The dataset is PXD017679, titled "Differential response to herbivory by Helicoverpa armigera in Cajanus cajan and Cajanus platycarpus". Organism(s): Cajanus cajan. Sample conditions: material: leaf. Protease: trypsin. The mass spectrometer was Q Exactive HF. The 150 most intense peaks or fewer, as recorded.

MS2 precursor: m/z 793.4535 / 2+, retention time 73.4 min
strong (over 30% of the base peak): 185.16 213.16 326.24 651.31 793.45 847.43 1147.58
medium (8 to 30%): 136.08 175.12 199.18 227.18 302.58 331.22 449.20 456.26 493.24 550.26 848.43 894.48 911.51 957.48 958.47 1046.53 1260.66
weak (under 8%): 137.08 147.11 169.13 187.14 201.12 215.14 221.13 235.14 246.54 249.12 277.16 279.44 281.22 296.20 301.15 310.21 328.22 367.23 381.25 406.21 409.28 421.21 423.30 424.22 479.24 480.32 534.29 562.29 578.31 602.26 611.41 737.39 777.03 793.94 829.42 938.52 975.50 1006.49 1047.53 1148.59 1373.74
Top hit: VLLLTAQPVTGSC[+57.0215]VK, 0.99
PTMs: carbamidomethylation on C13; Chemical formula: C70H124N18O21S; Precursor error: +1.0 ppm; Explained intensity: 76%; Backbone bonds with an ion: 11 of 14; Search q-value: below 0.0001; From protein: 3-hexulose-6-phosphate isomerase (KK1_023208, A0A151T163); Location: 121-135; Order not shown by the fragments: V1-L2, P8-V9, C13-V14
Annotation: 147.11 -> y1 | 406.21 -> y3 | 493.24 -> y4 | 550.26 -> y5 | 651.31 -> y6 | 847.43 -> y8 | 424.22 -> y8++ | 975.50 -> y9 | 1046.53 -> y10 | 1147.58 -> y11 | 1260.66 -> y12 | 1373.74 -> y13 | 213.16 -> b2 | 326.24 -> b3 | 611.41 -> b6 | 829.42 -> y8-H2O | 957.48 -> y9-H2O | 958.47 -> y9-NH3 | 479.24 -> y9-H2O++ | 185.16 -> a2 | 793.45 -> precursor++ | 187.14 -> internal LT-CO | 199.18 -> internal LL-CO | 201.12 -> internal VT | 215.14 -> internal LT | 227.18 -> internal LL | 301.15 -> internal TAQ | 310.21 -> internal LLT-H2O | 328.22 -> internal LLT | 602.26 -> internal PVTGSC[+57.0215] | 848.43 -> y8 isotope | 1047.53 -> y10 isotope | 1148.59 -> y11 isotope